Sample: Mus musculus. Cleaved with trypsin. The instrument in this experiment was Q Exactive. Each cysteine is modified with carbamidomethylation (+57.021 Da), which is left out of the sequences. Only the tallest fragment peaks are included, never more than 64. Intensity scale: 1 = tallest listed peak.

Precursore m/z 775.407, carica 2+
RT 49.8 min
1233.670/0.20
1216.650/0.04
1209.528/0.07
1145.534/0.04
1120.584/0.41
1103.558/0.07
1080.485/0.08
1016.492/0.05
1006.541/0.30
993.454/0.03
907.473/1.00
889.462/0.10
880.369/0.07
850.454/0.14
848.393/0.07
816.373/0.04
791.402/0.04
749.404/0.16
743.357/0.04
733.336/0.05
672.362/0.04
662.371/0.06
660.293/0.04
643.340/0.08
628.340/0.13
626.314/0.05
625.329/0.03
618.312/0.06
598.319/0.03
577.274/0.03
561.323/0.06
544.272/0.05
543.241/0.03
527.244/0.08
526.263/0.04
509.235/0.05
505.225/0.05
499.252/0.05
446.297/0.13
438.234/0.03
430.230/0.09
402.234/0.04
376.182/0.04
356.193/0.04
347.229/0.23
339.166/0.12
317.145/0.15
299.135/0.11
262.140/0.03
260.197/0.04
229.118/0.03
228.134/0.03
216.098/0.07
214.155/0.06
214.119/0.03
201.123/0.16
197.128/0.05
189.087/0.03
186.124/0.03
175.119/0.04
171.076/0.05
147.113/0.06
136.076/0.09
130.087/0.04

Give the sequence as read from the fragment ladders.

With m/z 775.407 and charge 2+, the precursor has a neutral mass of 1548.799 Da.

y ions read from the C-terminal end; the starting point is water plus a proton (19.018):
y1 147.113: +128.095 = K
y2 260.197: +113.084 = L/I
y3 347.229: +87.032 = S
y4 446.297: +99.068 = V
y5 561.323: +115.026 = D
y6 662.371: +101.048 = T
y7 749.404: +87.033 = S
y8 850.454: +101.050 = T
y9 907.473: +57.019 = G
y10 1006.541: +99.068 = V
y11 1120.584: +114.043 = N
y12 1233.670: +113.086 = L/I
From the final y ion to the full peptide (MH+): 316.14 = possibly C(+57.02) + R

b series read N-terminus first; origin at a proton (1.007):
b2 189.087: +188.080 = possibly G + M, or S + T
b3 317.145: +128.058 = Q
b4 430.230: +113.085 = L/I
b5 544.272: +114.042 = N
b6 643.340: +99.068 = V

That gives <gap 188.080>QLNVGTSTDVSLK; these steps do not settle the rest. L stands for leucine or isoleucine, which have the same mass.

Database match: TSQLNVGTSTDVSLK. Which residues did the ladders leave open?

Gap 188.080 -> TS (188.080)
Peptide mass: 1548.800 Da (calculated).

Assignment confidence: 0.99
Interpreted peaks:
* 130.087 = y1-NH3
* 147.113 = y1
* 171.076 = b2-H2O
* 186.124 = int. NV-CO
* 189.087 = b2
* 201.123 = int. SL
* 214.119 = int. NV
* 216.098 = int. SQ
* 228.134 = int. LN
* 260.197 = y2
* 299.135 = b3-H2O
* 317.145 = b3
* 347.229 = y3
* 356.193 = int. QLN
* 402.234 = a4
* 430.230 = b4
* 446.297 = y4
* 526.263 = b5-H2O
* 527.244 = b5-NH3
* 544.272 = b5
* 561.323 = y5
* 625.329 = b6-H2O
* 626.314 = b6-NH3
* 643.340 = b6
* 662.371 = y6
* 672.362 = y13-H2O(2+)
* 749.404 = y7
* 850.454 = y8
* 889.462 = y9-H2O
* 907.473 = y9
* 1006.541 = y10
* 1103.558 = y11-NH3
* 1120.584 = y11
* 1216.650 = y12-NH3
* 1233.670 = y12